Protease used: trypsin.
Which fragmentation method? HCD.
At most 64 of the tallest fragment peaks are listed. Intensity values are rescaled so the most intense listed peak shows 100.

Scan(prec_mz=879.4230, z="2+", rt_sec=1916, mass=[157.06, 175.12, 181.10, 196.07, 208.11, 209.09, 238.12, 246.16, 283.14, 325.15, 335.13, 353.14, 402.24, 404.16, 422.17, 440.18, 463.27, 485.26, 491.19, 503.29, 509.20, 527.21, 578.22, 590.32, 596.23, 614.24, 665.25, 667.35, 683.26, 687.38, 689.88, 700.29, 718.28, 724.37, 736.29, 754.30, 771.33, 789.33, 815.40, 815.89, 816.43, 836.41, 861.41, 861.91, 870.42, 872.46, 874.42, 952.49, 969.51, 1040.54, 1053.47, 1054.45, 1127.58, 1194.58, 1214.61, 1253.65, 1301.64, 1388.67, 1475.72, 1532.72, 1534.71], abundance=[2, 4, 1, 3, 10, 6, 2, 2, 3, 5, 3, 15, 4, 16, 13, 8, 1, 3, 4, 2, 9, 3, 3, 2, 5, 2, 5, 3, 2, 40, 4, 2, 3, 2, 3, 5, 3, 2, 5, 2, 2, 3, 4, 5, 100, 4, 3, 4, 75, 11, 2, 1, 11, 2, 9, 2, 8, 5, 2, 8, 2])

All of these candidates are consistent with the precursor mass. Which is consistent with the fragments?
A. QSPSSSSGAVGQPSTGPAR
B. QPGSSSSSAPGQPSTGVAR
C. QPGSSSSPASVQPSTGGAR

Which one? B, QPGSSSSSAPGQPSTGVAR. b and y ions with a match: 7 for A, 18 for B and 11 for C.

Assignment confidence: 99%
Fragment annotation:
m/z 175.12: y1 +R
m/z 246.16: y2 +A
m/z 402.24: y4 +GV
m/z 503.29: y5 +T
m/z 590.32: y6 +S
m/z 687.38: y7 +P
m/z 872.46: y9 +GQ
m/z 969.51: y10 +P
m/z 485.26: y10^2
m/z 1040.54: y11 +A
m/z 1127.58: y12 +S
m/z 1214.61: y13 +S
m/z 1301.64: y14 +S
m/z 1388.67: y15 +S
m/z 1475.72: y16 +S
m/z 1532.72: y17 +G
m/z 283.14: b3 +QPG
m/z 789.33: b9
m/z 952.49: y10-NH3
m/z 208.11: b2-H2O
m/z 209.09: b2-NH3
m/z 353.14: b4-NH3
m/z 440.18: b5-NH3
m/z 527.21: b6-NH3
m/z 614.24: b7-NH3
m/z 700.29: b8-H2O
m/z 771.33: b9-H2O
m/z 1053.47: b12-H2O
m/z 1054.45: b12-NH3
m/z 870.42: parent-H2O^2